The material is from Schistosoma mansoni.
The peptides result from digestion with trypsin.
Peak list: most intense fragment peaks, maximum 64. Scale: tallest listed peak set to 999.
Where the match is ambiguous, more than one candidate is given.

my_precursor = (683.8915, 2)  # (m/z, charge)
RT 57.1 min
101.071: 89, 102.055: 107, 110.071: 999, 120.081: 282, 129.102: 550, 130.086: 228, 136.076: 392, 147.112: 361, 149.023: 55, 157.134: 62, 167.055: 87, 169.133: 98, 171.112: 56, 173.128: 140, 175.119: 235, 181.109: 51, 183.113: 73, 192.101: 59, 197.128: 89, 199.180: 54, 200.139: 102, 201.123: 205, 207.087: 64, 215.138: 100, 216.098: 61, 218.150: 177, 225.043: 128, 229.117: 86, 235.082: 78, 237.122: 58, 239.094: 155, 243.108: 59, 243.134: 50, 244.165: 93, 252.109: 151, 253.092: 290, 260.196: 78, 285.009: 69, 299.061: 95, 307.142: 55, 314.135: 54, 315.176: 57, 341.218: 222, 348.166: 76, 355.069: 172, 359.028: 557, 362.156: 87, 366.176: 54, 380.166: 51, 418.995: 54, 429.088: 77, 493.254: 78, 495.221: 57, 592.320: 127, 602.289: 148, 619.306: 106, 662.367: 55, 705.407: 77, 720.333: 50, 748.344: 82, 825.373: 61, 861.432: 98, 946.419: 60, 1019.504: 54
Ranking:
* HNQLVITETIAK (prob. 90%)
Share of listed intensity explained: 43% | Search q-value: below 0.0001 | Residues the ladder does not order: H1-N2, T7-I10
Marked peaks: 101.071 = imm. Q; 102.055 = imm. E; 110.071 = imm. H; 129.102 = y1-H2O; 130.086 = y1-NH3; 147.112 = y1; 200.139 = y2-H2O; 201.123 = y2-NH3; 218.150 = y2; 235.082 = b2-NH3; 252.109 = b2; 341.218 = QLV internal; 362.156 = b3-H2O; 380.166 = b3; 493.254 = b4; 592.320 = b5; 662.367 = y6; 705.407 = b6; 1019.504 = b9-NH3